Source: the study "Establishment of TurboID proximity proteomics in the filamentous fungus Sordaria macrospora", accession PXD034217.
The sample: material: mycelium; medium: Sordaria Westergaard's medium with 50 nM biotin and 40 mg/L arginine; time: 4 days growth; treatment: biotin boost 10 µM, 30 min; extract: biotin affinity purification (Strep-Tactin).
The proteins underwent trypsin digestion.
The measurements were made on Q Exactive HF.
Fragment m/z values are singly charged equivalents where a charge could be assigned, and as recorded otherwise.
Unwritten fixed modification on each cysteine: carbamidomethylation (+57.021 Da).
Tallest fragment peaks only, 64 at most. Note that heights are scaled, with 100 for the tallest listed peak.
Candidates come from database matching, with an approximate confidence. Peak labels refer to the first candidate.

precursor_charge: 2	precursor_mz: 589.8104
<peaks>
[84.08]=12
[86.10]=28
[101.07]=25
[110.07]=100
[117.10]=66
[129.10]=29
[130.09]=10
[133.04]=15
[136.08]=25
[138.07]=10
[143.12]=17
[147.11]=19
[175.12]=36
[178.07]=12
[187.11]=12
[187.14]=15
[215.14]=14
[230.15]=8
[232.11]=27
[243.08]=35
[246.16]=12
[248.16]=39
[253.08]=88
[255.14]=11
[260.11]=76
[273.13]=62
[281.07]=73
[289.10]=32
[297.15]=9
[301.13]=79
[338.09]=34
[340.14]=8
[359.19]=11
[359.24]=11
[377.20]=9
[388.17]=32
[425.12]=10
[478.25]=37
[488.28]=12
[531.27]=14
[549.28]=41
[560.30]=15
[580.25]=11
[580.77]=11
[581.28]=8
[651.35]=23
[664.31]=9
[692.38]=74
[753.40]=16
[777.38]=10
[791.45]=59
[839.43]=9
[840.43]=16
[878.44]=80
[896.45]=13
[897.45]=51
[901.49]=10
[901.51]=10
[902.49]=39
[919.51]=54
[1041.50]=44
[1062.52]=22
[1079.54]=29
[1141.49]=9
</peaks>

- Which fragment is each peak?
  b2 at 260.11, y6 at 692.38, y7 at 791.45, y8 at 919.51, y2 at 248.16, y8-NH3 at 902.49, y4 at 478.25, b3 at 388.17, y9 at 1079.54, y1-H2O at 129.10, imm L/I at 86.10, a2 at 232.11, imm Q at 101.07, y9-NH3 at 1062.52, y1 at 147.11, imm C(cam) at 133.04, y9-H2O²⁺ at 531.27, imm K-NH3 at 84.08, y3-H2O at 359.19, y1-NH3 at 130.09, y8-H2O at 901.49, y3 at 377.20, y2-H2O at 230.15

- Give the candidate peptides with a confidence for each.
  VCQVTLTETK
Confidence: 0.99

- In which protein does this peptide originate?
  Phosphotransferase (SMACR_05818, A0A8S8ZJH6), residues 124 to 133.